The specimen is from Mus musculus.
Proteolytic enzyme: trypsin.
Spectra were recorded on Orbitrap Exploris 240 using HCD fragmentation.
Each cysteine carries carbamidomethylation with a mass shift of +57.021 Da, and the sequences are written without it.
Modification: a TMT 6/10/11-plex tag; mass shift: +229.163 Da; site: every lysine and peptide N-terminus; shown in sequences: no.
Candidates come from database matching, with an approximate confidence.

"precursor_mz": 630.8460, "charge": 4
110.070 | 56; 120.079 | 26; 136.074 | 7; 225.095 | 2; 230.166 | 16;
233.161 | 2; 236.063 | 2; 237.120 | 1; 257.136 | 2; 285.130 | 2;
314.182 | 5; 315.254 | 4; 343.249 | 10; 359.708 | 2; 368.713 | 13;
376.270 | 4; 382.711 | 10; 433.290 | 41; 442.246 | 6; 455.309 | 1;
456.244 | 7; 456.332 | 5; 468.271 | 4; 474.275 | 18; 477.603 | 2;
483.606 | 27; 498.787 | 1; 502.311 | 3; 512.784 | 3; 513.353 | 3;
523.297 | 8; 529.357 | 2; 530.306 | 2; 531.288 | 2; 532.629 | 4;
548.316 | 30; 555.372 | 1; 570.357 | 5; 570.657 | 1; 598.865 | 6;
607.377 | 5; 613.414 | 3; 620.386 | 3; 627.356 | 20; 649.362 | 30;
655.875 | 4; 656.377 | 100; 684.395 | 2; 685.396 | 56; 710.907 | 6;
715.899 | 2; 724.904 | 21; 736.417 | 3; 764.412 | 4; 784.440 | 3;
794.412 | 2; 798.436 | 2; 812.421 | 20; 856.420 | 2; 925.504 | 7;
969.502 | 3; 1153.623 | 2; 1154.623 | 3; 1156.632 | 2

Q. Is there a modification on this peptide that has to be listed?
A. Yes, the peptide bears deamidation on N15.

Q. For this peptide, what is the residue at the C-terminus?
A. Residue: lysine (K).

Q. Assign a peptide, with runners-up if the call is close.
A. ILGGDPKGDHFLYTN(deam)GK
How sure: 99%
Runners-up: none

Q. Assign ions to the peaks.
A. 376.270 -> y1, 433.290 -> y2, 548.316 -> y3, 649.362 -> y4, 812.421 -> y5, 925.504 -> y6, 343.249 -> b1, 456.332 -> b2, 513.353 -> b3, 685.396 -> b5, 570.357 -> b7 2+, 598.865 -> b8 2+, 656.377 -> b9 2+, 724.904 -> b10 2+, 483.606 -> b10 3+, 798.436 -> b11 2+, 532.629 -> b11 3+, 530.306 -> y3-H2O, 531.288 -> y3-NH3, 794.412 -> y5-H2O, 715.899 -> b10-H2O 2+, 315.254 -> a1, 257.136 -> int HF-CO, 285.130 -> int HF, 455.309 -> int PK, 627.356 -> int GDPK, 764.412 -> int PKGDH, 110.070 -> imm(H), 120.079 -> imm(F), 136.074 -> imm(Y), 230.166 -> cleaved tag